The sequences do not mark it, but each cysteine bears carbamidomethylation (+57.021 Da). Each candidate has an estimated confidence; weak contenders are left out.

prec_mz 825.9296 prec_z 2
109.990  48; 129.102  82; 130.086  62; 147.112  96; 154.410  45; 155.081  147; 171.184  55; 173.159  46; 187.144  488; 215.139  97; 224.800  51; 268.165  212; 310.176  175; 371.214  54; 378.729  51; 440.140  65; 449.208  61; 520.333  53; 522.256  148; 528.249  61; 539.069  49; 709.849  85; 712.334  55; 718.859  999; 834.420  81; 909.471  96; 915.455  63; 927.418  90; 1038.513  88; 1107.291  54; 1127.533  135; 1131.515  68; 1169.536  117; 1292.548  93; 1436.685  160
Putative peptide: TIPGLMEGTTKPDYK
Conf.: 90%
Backbone bonds with an ion: 7 of 14; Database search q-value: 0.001; Order taken from the database: T1-I2, P3-L5, G8-K11, P12-D13
Matched peaks: 129.10: y1-18; 130.09: y1-17; 147.11: y1; 155.08: internal PG; 187.14: a2; 215.14: b2; 268.17: internal IPG; 310.18: y2; 522.26: y4; 528.25: internal PGLME; 709.85: y13-18^2; 718.86: y13^2; 909.47: y8; 1038.51: y9; 1169.54: y10

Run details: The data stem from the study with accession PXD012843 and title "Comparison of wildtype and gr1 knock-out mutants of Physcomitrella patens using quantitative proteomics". Biological source: Physcomitrium patens. Experimental condition: material: protonema; treatment: low light; mixed genotypes: wild type background (plastid roGFP2 sensor line) and gr1 knockout. The sample was digested using trypsin. Acquisition details: instrument Q Exactive, fragmentation HCD.